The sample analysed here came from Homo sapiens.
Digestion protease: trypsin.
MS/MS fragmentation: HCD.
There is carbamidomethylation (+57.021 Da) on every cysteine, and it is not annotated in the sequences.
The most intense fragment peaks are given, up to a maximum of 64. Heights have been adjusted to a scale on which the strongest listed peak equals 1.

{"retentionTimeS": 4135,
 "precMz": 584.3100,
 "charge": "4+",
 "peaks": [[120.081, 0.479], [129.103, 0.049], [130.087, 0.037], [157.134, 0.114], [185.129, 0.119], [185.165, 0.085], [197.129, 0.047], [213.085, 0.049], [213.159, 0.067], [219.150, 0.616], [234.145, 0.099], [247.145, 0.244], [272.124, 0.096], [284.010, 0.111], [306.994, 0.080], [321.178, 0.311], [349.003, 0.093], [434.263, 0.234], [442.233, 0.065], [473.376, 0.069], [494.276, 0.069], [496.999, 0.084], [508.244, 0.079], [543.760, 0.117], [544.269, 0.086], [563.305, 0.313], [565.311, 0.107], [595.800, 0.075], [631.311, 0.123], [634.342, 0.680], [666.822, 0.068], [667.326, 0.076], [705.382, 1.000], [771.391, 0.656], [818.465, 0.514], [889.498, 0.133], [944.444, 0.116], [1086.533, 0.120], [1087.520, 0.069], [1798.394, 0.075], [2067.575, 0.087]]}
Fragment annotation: 705.38 [y7]; 634.34 [y6]; 219.15 [a2]; 818.47 [y8]; 120.08 [imm F]; 563.31 [y5]; 321.18 [y3]; 247.15 [b2]; 434.26 [y4]; 889.50 [y9]; 631.31 [b11(2+)]; 185.13 [int. AL]; 157.13 [int. AL-CO]; 234.15 [y2]; 272.12 [int. AAE]; 595.80 [b10(2+)]; 129.10 [y1-H2O]; 130.09 [y1-NH3]
Putative IDs:
  VFPDKEVM[+15.9949]LDAALALAAEISSK	high
PTMs: oxidation on M8 | Matched intensity: 68% | Bond coverage: 11 of 21 | Protein: Delta(3,5)-Delta(2,4)-dienoyl-CoA isomerase, mitochondrial (ECH1, Q13011) | Position in protein: 246-267 | Taxon: Homo sapiens | Observed mass: 2333.211 Da